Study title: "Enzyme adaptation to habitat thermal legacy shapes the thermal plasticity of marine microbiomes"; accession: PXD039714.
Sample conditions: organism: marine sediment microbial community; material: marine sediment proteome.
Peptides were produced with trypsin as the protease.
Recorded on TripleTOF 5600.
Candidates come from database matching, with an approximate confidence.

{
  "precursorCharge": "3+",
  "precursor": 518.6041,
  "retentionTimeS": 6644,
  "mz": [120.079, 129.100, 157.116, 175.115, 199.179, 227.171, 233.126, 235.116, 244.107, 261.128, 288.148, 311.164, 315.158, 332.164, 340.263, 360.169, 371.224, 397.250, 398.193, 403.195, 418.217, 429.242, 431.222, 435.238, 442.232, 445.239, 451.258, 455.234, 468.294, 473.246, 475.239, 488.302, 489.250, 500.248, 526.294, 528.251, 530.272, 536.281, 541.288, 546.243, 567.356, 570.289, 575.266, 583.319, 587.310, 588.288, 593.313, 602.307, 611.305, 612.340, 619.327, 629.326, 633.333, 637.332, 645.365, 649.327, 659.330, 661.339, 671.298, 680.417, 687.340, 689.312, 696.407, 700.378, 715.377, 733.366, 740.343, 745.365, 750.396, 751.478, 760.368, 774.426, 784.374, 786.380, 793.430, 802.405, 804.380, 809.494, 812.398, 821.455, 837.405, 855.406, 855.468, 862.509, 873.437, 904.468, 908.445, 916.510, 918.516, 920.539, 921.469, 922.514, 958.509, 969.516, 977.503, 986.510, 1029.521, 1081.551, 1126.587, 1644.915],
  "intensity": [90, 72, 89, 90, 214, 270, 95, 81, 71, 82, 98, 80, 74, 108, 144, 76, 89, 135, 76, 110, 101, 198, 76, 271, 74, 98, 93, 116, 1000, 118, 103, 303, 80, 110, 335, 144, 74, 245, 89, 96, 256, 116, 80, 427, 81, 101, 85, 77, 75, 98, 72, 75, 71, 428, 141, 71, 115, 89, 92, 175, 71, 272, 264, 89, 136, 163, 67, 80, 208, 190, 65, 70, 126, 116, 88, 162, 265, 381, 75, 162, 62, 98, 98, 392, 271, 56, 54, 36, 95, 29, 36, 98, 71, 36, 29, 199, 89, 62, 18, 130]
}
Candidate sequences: {"SGSQLPYAITTPYR": "99%"}
PTMs: none; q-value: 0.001; Neutral mass: 1552.790 Da
Fragment matches: y3+ 435.24 | b5-H2O+ 455.23 | y4+ 536.28 | y9++ 541.29 | b6+ 570.29 | y5-H2O+ 619.33 | y5+ 637.33 | b7+ 733.37 | b8-H2O+ 786.38 | b8+ 804.38 | y7+ 821.46 | y9+ 1081.55